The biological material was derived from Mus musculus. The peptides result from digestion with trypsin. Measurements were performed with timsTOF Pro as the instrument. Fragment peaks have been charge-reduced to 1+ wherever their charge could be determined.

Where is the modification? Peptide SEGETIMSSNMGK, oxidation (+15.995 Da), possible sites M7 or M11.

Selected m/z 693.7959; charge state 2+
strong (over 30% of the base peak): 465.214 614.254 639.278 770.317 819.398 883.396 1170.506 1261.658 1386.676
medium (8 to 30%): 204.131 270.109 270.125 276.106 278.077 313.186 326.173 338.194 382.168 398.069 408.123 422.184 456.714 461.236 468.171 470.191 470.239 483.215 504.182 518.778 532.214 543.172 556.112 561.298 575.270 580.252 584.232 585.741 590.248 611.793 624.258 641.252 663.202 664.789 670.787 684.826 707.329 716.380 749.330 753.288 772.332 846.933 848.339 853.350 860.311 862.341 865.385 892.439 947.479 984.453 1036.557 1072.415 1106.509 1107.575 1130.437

The answer is M11, corresponding to SEGETIMSSNM[+15.9949]GK. Judged by y4 at 465.214 and y6 at 639.278, the fit is to M11 and not to M7.

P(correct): 0.99
Peak annotations: {"y2": 204.131, "y4": 465.214, "y6": 639.278, "y7": 770.317, "y8": 883.396, "y9": 984.453, "y11": 1170.506, "y7-NH3": 753.288, "y8-CH4SO": 819.398, "y8-H2O": 865.385, "y11-CH4SO": 1106.509}